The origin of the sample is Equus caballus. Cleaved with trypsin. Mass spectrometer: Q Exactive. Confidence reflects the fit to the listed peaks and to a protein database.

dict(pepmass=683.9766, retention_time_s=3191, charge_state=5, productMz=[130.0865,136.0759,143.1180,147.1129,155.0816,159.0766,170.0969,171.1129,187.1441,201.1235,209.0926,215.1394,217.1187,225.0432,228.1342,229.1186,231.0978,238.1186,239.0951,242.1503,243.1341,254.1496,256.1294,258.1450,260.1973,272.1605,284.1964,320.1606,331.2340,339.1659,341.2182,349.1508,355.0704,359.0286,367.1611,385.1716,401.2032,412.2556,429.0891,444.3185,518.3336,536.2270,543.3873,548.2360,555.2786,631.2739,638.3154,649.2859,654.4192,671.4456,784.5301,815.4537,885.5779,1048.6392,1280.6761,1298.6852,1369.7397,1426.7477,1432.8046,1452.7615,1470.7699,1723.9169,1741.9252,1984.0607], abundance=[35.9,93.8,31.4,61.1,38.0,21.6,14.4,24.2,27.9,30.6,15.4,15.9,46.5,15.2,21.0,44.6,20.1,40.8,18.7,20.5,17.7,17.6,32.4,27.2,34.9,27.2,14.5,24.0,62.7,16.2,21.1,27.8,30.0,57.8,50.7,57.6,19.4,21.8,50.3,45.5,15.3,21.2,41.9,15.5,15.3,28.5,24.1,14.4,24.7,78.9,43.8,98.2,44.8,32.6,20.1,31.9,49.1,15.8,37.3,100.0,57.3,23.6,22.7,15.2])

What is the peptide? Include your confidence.
EVVPRPHPGVTEATITGLEPGTEYTIQVIAIK (99%)

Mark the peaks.
m/z 130.0865: y1-NH3
m/z 136.0759: Imm-Y
m/z 143.1180: internal GL-CO
m/z 147.1129: y1
m/z 155.0816: internal PG
m/z 159.0766: internal TG
m/z 171.1129: internal GL
m/z 187.1441: internal TI-CO
m/z 201.1235: a2
m/z 215.1394: internal TI
m/z 228.1342: internal QV
m/z 229.1186: b2
m/z 231.0978: internal TE
m/z 238.1186: internal PGT-H2O
m/z 242.1503: internal IQ
m/z 243.1341: internal LE
m/z 254.1496: internal PGV
m/z 256.1294: internal PGT
m/z 258.1450: internal GVT
m/z 260.1973: y2
m/z 272.1605: internal ITG
m/z 284.1964: internal VIA
m/z 331.2340: y3
m/z 341.2182: internal IQV
m/z 385.1716: internal EPGT
m/z 401.2032: internal VTEA
m/z 412.2556: internal QVIA
m/z 444.3185: y4
m/z 543.3873: y5
m/z 548.2360: internal PGTEY
m/z 555.2786: internal PGVTEA
m/z 649.2859: internal PGTEYT
m/z 654.4192: y6-NH3
m/z 671.4456: y6
m/z 784.5301: y7
m/z 815.4537: b7
m/z 885.5779: y8
m/z 1048.6392: y9
m/z 1280.6761: b12-H2O
m/z 1298.6852: b12
m/z 1432.8046: y13
m/z 1452.7615: b14-H2O
m/z 1470.7699: b14
m/z 1723.9169: b17-H2O
m/z 1741.9252: b17
m/z 1984.0607: b19

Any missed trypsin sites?
No site was missed.

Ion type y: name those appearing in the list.
y1, y2, y3, y4, y5, y6, y7, y8, y9 and y13.

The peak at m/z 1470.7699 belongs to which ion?
Assignment for m/z 1470.7699: b14, i.e. the first 14 residues (EVVPRPHPGVTEAT), charge 1+.

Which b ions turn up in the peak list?
b2, b7, b12, b14, b17 and b19.